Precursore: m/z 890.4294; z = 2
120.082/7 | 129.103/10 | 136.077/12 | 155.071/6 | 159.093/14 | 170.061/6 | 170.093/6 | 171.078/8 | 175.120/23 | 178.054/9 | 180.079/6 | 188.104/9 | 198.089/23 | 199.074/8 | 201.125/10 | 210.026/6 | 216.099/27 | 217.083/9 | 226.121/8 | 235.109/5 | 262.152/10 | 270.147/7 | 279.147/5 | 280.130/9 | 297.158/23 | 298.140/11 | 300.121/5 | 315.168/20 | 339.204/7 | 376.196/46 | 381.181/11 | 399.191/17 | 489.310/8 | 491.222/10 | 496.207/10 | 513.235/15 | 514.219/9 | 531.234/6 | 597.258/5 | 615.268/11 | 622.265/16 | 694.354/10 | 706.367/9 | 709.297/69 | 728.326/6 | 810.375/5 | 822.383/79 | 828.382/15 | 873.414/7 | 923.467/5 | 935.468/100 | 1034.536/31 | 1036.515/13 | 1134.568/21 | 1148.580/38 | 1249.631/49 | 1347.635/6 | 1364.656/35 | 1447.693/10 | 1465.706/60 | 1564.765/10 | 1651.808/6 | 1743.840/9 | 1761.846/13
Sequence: QSVTDTNVILSMDNSR, firm
Modifications: none; Calculated mass: 1778.8469 Da; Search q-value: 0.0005; Species: Homo sapiens; Specificity: one end was not made by the enzyme; Residues whose order the peaks leave open: none
Marked peaks:
ion	m/z
y1	175.120
y2	262.152
y3	376.196
y4	491.222
y5	622.265
y6	709.297
y7	822.383
y8	935.468
y9	1034.536
y10	1148.580
y11	1249.631
y12	1364.656
y13	1465.706
y14	1564.765
y15	1651.808
b2	216.099
b3	315.168
y12-NH3	1347.635
y13-H2O	1447.693
b2-H2O	198.089
b2-NH3	199.074
b3-H2O	297.158
b3-NH3	298.140
b4-NH3	399.191
b5-H2O	513.235
b5-NH3	514.219
b6-NH3	615.268
b7-H2O	728.326
b8-NH3	828.382
a2	188.104
int VT	201.125
int TD	217.083

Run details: Sample origin: Homo sapiens. Experimental condition: strain: Jurkat clone E6-1; material: cells; medium: RPMI-1640 with 10% FBS. Digestion was done with trypsin. The mass spectrometer used for acquisition was Q Exactive. Peaks come from MaxQuant's processed lists, in which most multiply charged fragments are given as 1+.